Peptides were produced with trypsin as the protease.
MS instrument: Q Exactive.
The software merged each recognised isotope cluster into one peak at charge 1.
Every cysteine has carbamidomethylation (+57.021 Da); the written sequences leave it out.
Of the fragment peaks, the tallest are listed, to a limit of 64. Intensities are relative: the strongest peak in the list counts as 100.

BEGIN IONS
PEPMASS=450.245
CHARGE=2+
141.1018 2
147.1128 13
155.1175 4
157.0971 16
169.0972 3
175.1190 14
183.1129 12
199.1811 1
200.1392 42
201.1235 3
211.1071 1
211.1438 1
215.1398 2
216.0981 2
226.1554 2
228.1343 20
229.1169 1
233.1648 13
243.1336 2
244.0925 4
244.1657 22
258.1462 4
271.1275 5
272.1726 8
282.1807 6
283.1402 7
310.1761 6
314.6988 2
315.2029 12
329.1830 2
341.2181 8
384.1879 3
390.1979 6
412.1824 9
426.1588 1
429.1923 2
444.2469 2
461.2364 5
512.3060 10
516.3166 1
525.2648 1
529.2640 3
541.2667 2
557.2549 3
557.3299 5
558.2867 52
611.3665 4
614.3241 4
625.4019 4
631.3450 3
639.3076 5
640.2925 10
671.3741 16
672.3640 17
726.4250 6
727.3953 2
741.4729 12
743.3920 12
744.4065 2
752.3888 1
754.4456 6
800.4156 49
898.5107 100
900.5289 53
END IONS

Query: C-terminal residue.
That is lysine (K).

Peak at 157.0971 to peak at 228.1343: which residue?
For a gap of 71.0372, the match is alanine (A), with residue mass 71.0371.

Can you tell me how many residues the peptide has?
The peptide has 9 residues.

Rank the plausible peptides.
* VGADIEAPK	high

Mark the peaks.
147.1128  y1
244.1657  y2
315.2029  y3
444.2469  y4
557.3299  y5
743.3920  y7
800.4156  y8
157.0971  b2
228.1343  b3
226.1554  y2-H2O
200.1392  a3
244.0925  int. GAD

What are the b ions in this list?
b2 and b3.